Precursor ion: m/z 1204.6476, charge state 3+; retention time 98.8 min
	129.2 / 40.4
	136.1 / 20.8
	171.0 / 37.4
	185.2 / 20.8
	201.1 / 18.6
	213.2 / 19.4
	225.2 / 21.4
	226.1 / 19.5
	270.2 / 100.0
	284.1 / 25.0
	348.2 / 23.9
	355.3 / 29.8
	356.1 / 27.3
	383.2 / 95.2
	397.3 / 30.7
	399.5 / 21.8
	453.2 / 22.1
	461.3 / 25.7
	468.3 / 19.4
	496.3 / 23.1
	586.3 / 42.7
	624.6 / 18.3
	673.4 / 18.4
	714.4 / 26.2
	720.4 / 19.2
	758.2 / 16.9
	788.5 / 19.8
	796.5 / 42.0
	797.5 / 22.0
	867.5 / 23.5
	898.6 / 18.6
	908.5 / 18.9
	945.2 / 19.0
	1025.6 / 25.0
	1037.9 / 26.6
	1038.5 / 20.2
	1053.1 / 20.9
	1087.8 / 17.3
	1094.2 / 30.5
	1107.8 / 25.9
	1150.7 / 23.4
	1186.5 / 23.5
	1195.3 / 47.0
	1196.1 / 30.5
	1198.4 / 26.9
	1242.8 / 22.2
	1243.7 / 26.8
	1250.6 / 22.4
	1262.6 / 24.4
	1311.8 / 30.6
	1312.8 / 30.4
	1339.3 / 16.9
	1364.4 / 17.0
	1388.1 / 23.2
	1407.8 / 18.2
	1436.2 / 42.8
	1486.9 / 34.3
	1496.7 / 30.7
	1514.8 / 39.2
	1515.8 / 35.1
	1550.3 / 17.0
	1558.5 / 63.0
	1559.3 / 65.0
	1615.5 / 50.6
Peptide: VAVLISGTGSNLQ[Deamidated]ALIDSTREPNSSAQIDIVISNK [40%]; else VAVLISGTGSNLQALIDSTREPNSSAQIDIVISNK with an M+1 precursor [30%]; else VAVLISGTGSNLQALIDSTREPN[Deamidated]SSAQIDIVISNK [10%]; else VAVLISGTGSNLQALIDSTREPNSSAQ[Deamidated]IDIVISNK [10%]
Organism: Homo sapiens; Measured neutral mass: 3610.921 Da
Fragment assignments for the first candidate:
- y1-18, 129.2
- b2, 171.0
- b3, 270.2
- y3, 348.2
- a4, 355.3
- b4, 383.2
- y4, 461.3
- a5, 468.3
- b5, 496.3
- y6, 673.4
- y7, 788.5
- b10-18, 867.5
- y19(2+), 1037.9
- y20(2+), 1094.2
- y21(2+), 1150.7
- y22(2+), 1186.5
- y23(2+), 1250.6
- y25(2+), 1364.4
- y26(2+) or b15-18, 1407.8
- y27(2+), 1436.2
- y28(2+), 1486.9
- y30(2+), 1558.5
- y31(2+), 1615.5

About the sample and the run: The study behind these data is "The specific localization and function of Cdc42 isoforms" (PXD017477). Organism(s): Homo sapiens. Sample details: strain: HEK; material: cell lysate; extract: GFP-Trap immunoprecipitation, on-bead trypsin/LysC digest; time: 2 days after transfection. enzyme=trypsin. Instrument: Orbitrap Fusion; fragmentation: HCD. MS2 resolution: low (0.5 m/z tolerance).